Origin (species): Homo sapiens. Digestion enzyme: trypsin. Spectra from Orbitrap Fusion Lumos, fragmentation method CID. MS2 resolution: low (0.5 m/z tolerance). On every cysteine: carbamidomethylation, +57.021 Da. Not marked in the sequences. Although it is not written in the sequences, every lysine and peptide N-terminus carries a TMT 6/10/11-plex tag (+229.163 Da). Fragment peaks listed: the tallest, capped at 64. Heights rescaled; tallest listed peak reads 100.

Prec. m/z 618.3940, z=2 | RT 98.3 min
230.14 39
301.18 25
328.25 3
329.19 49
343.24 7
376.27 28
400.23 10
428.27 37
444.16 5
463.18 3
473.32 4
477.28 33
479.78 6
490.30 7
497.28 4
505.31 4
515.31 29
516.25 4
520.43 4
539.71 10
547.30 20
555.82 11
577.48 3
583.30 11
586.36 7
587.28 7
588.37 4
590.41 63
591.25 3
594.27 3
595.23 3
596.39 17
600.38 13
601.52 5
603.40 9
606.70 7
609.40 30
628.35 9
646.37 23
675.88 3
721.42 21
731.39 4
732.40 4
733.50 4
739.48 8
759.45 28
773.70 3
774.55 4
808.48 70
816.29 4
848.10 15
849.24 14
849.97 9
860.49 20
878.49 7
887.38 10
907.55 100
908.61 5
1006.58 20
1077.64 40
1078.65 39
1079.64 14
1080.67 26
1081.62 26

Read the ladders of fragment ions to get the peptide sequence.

For the precursor at m/z 618.3940 in charge state 2+, the neutral mass is 1234.773 Da.

Stepping through the y ions from the C-terminus, beginning from water plus a proton (19.018):
y1 376.27: +357.25 = K(+229.16)
y2 477.28: +101.01 = T
y3 590.41: +113.13 = L/I
y4 721.42: +131.01 = M
y5 808.48: +87.06 = S
y6 907.55: +99.07 = V
Remainder from the last y ion to MH+: 328.23 = V with the terminal +229.16

b series, N-terminal residue first, counted from a proton (1.007):
b1 329.19: +328.18 = V with the terminal +229.16
b2 428.27: +99.08 = V
b3 515.31: +87.04 = S
b4 646.37: +131.06 = M
b5 759.45: +113.08 = L/I
b6 860.49: +101.04 = T
Delta mass, final b ion to full peptide (MH+ minus water): 357.28 = K(+229.16)

Record: peptide VVSMLTK, matched; mass 1234.772 Da, calculated. These steps cannot tell L from I.

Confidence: 0.99
Ions assigned:
| m/z | ion |
|---|---|
| 907.55 | y6 |
| 808.48 | y5 |
| 590.41 | y3 |
| 329.19 | b1 |
| 428.27 | b2 |
| 477.28 | y2 |
| 609.40 | prec-H2O^2 |
| 515.31 | b3 |
| 376.27 | y1 |
| 759.45 | b5 |
| 301.18 | a1 |
| 646.37 | b4 |
| 721.42 | y4 |
| 860.49 | b6 |
| 400.23 | a2 |
| 628.35 | b4-H2O |
| 908.61 | y6 13C |
| 516.25 | b3 13C |
| 497.28 | b3-H2O |
| 591.25 | y3 13C |